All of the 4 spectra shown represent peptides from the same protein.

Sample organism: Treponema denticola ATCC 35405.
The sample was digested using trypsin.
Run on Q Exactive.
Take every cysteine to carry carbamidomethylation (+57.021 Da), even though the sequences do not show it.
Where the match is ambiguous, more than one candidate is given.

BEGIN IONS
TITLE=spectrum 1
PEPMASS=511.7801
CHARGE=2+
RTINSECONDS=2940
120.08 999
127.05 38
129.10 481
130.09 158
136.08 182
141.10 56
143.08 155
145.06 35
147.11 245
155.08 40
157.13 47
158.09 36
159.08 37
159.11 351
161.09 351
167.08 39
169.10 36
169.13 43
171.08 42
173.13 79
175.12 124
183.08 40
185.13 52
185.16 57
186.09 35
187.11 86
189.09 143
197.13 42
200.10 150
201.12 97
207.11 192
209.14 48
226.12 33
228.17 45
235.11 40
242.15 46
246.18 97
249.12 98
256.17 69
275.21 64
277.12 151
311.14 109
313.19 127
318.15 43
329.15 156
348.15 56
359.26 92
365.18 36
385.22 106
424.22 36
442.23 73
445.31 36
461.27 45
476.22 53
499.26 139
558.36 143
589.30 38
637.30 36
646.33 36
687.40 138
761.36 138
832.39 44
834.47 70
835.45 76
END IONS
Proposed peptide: TSFEAQLVK, 99%
Matched peaks:
120.08 → Imm-F
129.10 → y1-H2O
130.09 → y1-NH3
147.11 → y1
161.09 → a2
171.08 → b2-H2O
189.09 → b2
228.17 → y2-H2O
246.18 → y2
311.14 → int EAQ-H2O
313.19 → int AQL
318.15 → b3-H2O
329.15 → int EAQ
348.15 → int FEA
359.26 → y3
442.23 → int EAQL
476.22 → int FEAQ
558.36 → y5
687.40 → y6
834.47 → y7

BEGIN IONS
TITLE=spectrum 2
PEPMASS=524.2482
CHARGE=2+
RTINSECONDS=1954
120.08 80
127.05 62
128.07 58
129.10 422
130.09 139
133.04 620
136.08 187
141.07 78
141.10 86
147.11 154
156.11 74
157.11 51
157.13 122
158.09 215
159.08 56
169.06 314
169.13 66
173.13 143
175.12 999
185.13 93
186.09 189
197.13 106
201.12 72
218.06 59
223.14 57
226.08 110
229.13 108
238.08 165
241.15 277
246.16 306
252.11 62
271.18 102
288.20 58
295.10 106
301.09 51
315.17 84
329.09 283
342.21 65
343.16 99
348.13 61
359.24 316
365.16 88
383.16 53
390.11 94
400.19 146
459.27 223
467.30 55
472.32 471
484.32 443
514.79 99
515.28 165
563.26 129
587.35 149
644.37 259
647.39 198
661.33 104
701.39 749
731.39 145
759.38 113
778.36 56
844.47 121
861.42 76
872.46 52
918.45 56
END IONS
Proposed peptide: EGCGGDIIAR, 99%
Matched peaks:
133.04 → Imm-C(cam)
157.11 → y1-H2O
157.13 → int IA-CO
158.09 → y1-NH3
159.08 → a2
169.06 → b2-H2O
175.12 → y1
185.13 → int IA
218.06 → int GC
229.13 → y2-NH3
246.16 → y2
329.09 → b3-H2O
342.21 → y3-NH3
343.16 → int GGDI
359.24 → y3
390.11 → int CGGD
472.32 → y4
587.35 → y5
644.37 → y6
701.39 → y7
861.42 → y8
918.45 → y9

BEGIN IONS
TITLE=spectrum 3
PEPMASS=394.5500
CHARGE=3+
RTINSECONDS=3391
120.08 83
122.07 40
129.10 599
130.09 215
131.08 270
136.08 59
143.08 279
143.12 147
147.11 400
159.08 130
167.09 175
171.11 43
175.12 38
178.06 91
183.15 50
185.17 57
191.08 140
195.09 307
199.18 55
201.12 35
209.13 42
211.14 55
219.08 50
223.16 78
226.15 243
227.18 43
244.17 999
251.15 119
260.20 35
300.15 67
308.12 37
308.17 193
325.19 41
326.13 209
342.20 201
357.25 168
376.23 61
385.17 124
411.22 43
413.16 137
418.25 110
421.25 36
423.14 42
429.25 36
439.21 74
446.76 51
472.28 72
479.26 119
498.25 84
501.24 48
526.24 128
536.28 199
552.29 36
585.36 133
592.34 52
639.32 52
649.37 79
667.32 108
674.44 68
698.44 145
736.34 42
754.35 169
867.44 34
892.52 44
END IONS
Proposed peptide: ASMGHLIDLPK, 99%
Matched peaks:
129.10 → y1-H2O
130.09 → y1-NH3
131.08 → a2
147.11 → y1
159.08 → b2
226.15 → y2-H2O
244.17 → y2
308.17 → int GHL
326.13 → int MGH
342.20 → int LID
357.25 → y3
413.16 → int SMGH
418.25 → y7(2+)
421.25 → int GHLI
439.21 → int MGHL
446.76 → y8(2+)
472.28 → y4
479.26 → int HLID
585.36 → y5
698.44 → y6
892.52 → y8

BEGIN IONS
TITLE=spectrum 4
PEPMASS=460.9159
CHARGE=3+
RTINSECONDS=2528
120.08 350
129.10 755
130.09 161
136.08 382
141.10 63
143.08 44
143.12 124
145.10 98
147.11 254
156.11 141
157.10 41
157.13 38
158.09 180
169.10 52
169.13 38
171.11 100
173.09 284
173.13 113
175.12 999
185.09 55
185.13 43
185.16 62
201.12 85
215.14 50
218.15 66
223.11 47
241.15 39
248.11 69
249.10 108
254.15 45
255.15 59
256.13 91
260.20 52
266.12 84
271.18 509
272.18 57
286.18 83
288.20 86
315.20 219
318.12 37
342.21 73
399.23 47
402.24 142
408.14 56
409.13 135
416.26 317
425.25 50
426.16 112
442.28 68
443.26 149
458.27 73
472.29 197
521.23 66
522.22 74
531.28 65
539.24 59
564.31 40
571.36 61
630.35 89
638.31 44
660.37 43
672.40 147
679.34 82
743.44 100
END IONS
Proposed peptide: QHCLVIVESPAK, 99%
Matched peaks:
129.10 → y1-H2O
130.09 → y1-NH3
147.11 → y1
201.12 → y2-NH3
218.15 → y2
248.11 → b2-H2O
249.10 → b2-NH3
256.13 → int SPA
266.12 → b2
315.20 → y3
402.24 → y4
408.14 → b3-H2O
409.13 → b3-NH3
426.16 → b3
521.23 → b4-H2O
522.22 → b4-NH3
531.28 → y5
539.24 → b4
630.35 → y6
638.31 → b5
743.44 → y7

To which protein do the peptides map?
DNA topoisomerase 1 (topA, Q73NE5).

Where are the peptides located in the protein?
QHCLVIVESPAK (20-31), ASMGHLIDLPK (47-57), TSFEAQLVK (221-229), EGCGGDIIAR (635-644).

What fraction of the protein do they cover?
The peptides cover 42 of the 721 residues, i.e. 6%.